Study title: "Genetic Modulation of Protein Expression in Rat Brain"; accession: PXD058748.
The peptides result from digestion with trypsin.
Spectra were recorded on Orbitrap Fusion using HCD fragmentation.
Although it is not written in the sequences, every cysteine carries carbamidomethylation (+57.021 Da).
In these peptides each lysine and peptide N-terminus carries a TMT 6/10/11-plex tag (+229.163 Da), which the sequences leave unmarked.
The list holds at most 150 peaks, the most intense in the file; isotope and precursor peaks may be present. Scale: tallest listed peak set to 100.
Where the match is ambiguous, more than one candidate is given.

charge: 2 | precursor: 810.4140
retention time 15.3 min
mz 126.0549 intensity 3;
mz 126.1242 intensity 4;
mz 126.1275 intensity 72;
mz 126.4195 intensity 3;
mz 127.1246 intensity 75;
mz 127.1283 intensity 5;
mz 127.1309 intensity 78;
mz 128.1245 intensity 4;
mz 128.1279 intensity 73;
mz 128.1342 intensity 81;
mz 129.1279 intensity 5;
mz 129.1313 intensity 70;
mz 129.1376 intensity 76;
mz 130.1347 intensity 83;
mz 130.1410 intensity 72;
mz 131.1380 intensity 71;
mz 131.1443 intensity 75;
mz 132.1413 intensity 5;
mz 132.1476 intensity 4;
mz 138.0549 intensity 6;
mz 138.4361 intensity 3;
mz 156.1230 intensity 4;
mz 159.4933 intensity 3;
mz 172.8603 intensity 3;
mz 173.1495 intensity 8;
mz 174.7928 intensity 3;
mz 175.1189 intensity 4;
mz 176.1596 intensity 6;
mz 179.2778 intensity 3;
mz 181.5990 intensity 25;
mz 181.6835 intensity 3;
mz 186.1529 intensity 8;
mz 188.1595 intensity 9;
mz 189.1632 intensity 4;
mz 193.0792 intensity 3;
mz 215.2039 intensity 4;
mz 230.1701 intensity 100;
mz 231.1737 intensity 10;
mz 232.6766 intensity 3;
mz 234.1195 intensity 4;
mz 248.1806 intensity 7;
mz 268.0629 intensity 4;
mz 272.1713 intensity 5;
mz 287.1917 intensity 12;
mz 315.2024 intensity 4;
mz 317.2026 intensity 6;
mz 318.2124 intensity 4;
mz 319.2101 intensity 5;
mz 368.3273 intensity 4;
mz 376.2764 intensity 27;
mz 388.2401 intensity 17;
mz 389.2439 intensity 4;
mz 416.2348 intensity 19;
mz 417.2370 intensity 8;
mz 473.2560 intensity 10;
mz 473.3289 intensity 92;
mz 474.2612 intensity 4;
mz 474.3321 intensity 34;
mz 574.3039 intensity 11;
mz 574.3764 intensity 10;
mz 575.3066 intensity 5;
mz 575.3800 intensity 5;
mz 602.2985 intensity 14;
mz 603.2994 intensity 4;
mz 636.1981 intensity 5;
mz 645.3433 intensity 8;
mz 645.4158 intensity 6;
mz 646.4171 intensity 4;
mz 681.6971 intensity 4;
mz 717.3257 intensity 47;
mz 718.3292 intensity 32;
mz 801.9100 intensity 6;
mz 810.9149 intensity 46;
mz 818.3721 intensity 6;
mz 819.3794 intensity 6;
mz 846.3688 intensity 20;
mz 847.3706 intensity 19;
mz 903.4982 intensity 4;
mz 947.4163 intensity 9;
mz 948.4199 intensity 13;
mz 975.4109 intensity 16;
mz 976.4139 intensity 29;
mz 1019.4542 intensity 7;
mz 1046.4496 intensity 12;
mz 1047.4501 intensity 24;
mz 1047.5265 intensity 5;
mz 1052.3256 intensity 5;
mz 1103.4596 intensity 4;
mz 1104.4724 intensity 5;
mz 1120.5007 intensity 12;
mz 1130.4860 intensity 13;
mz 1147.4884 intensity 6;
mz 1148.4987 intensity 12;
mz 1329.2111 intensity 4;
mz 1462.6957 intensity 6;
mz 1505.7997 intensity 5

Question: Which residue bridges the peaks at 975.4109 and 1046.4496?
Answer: The match is alanine (A): gap 71.0387, residue mass 71.0371.

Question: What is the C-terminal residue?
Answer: Lysine, K.

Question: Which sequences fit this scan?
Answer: GEGEDEEATPK
ID confidence: 99%

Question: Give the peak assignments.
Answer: tag reporter 126.1242; tag reporter 126.1275; tag reporter 127.1246; tag reporter 127.1283; tag reporter 127.1309; tag reporter 128.1245; tag reporter 128.1279; tag reporter 128.1342; tag reporter 129.1279; tag reporter 129.1313; tag reporter 129.1376; tag reporter 130.1347; tag reporter 130.1410; tag reporter 131.1380; tag reporter 131.1443; tag reporter 13C 132.1413; tag reporter 13C 132.1476; intact tag 230.1701; intact tag 13C 231.1737; b1 287.1917; y1 376.2764; a2 388.2401; a2 13C 389.2439; b2 416.2348; b2 13C 417.2370; b3 473.2560; y2 473.3289; b3 13C 474.2612; y2 13C 474.3321; a4 574.3039; y3 574.3764; a4 13C 575.3066; y3 13C 575.3800; b4 602.2985; b4 13C 603.2994; y4 645.4158; y4 13C 646.4171; b5 717.3257; b5 13C 718.3292; a6 818.3721; a6 13C 819.3794; b6 846.3688; b6 13C 847.3706; y6 903.4982; a7 947.4163; b7 975.4109; b8 1046.4496; b9 1147.4884